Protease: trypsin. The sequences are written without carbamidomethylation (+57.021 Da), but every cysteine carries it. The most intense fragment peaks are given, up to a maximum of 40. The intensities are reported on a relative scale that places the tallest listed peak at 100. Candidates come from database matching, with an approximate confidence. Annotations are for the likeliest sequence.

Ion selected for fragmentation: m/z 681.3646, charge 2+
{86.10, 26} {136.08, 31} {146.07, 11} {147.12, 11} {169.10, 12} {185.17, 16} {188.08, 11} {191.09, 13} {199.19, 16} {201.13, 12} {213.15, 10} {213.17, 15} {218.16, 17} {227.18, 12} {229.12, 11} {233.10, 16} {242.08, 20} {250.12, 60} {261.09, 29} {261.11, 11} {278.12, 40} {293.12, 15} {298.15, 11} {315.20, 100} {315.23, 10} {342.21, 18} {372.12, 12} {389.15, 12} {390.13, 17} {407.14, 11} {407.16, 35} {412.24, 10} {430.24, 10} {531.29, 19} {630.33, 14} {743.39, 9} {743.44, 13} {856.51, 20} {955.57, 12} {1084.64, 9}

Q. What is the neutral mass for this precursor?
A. Mass (neutral) 1360.715 Da, computed as (m/z − 1.00728) × 2.

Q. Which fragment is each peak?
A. 250.12 is a2; 278.12 is b2; 407.16 is b3; 136.08 is imm. Y; 261.09 is b2-NH3; 856.51 is y8; 342.21 is EVL internal; 390.13 is b3-NH3; 630.33 is y6; 743.44 is y7; 389.15 is b3-H2O; 955.57 is y9; 147.12 is y1; 1084.64 is y10

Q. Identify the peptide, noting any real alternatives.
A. NYEVLIATDPVK (99%)

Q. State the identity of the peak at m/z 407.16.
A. m/z 407.16, ion b3, the first 3 residues (NYE), charge 1+.

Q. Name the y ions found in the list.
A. y1, y6, y7, y8, y9 and y10.

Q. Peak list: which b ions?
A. b2 and b3.